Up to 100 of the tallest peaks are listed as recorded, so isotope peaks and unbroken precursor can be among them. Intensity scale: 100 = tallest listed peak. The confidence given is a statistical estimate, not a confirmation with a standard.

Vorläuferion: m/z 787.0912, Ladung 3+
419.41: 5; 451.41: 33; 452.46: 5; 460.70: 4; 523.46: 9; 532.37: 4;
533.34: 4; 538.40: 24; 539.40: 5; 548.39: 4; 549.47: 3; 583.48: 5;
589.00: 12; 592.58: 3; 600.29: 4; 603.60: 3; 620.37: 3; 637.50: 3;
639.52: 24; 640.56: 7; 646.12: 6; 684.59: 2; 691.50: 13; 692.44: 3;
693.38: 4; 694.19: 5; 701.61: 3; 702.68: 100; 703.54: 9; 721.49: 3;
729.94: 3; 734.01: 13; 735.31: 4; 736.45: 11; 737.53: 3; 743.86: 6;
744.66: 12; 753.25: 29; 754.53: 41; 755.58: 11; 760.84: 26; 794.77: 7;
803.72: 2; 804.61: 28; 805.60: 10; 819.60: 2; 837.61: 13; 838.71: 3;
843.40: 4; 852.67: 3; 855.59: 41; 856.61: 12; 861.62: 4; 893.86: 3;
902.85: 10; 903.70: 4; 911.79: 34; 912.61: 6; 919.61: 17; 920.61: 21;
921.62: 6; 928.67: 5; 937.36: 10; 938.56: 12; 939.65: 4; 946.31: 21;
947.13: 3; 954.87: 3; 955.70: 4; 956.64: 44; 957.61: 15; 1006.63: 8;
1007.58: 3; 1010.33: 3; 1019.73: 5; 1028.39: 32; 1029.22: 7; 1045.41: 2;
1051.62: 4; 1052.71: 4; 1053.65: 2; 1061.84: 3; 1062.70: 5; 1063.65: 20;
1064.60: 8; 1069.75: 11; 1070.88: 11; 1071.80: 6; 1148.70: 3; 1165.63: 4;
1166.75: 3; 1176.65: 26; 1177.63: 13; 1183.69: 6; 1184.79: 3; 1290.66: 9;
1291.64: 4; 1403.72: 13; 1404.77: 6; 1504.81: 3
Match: (itraq8)-NNSAIDSGINLTTDTSK(itraq8)
Confidence: 0.99
Mods: an iTRAQ 8-plex tag on the N-terminus and an iTRAQ 8-plex tag on K17
Elemental formula: C84[13C]14H167N27[15N]2O37
Monoisotopic mass: 2358.2488 Da
Error: +1.3 ppm
Backbone bonds with an ion: 15 of 16
Source protein: Plasma membrane calcium-transporting ATPase 2 (Atp2b2, P11506)
Measured neutral mass: 2358.252 Da
Order not shown by the fragments: N2-S3
Fragment annotation: 451.41 y1, 538.40 y2, 639.52 y3, 754.53 y4, 855.59 y5, 956.64 y6, 1069.75 y7, 1183.69 y8, 419.41 b1, 620.37 b3, 691.50 b4, 804.61 b5, 919.61 b6, 1006.63 b7, 1063.65 b8, 532.37 b8^2, 1176.65 b9, 589.00 b9^2, 1290.66 b10, 1403.72 b11, 702.68 b11^2, 1504.81 b12, 753.25 b12^2, 911.79 b15^2, 736.45 y4-H2O, 837.61 y5-H2O, 938.56 y6-H2O, 1052.71 y7-NH3, 523.46 b8-H2O^2, 902.85 b15-H2O^2, 946.31 b16-H2O^2, 452.46 y1+i, 539.40 y2+i, 640.56 y3+i, 692.44 b4+i, 755.58 y4+i, 805.60 b5+i, 838.71 y5-H2O+i, 856.61 y5+i, 957.61 y6+i, 1007.58 b7+i, 1053.65 y7-NH3+i, 1064.60 b8+i, 1177.63 b9+i, 1184.79 y8+i, 1291.64 b10+i, 1404.77 b11+i

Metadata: The sample was sourced from Rattus rattus. Recorded for this sample: material: INS-1E insulinoma cells; strain: INS-1E. Proteolysis: trypsin. Measured on LTQ Orbitrap Velos (CID). MS2 resolution: low (0.5 m/z tolerance).